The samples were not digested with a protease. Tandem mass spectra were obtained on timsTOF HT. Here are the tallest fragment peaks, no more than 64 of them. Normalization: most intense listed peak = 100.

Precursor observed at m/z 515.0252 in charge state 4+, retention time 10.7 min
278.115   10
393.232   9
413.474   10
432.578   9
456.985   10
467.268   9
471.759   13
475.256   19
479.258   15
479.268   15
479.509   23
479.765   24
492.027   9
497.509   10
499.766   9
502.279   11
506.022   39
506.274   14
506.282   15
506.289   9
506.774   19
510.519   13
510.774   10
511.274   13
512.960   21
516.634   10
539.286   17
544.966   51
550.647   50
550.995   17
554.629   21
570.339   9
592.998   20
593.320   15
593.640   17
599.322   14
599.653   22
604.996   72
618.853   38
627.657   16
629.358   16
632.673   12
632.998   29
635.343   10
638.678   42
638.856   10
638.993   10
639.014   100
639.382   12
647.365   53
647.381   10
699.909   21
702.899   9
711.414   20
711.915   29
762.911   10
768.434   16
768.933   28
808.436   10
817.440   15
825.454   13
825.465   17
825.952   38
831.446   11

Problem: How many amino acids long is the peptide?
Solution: Length: 17 residues.

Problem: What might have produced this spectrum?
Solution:
#1 [Acetyl]-TTYNNKGPKPERGRFLH: 99%

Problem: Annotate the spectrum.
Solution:
m/z 604.996: y15+++
m/z 647.365: y11++
m/z 550.647: y14+++
m/z 638.678: y16+++
m/z 618.853: y10++
m/z 711.915: y12++ isotope
m/z 768.933: y13++ isotope
m/z 479.509: y16++++ isotope
m/z 711.414: y12++
m/z 629.358: y5
m/z 768.434: y13++
m/z 479.258: y16++++
m/z 506.274: y8++
m/z 825.454: y14++
m/z 510.519: precursor-H2O++++
m/z 510.774: precursor-NH3++++
m/z 638.856: y11-NH3++
m/z 393.232: y6++
m/z 702.899: y12-NH3++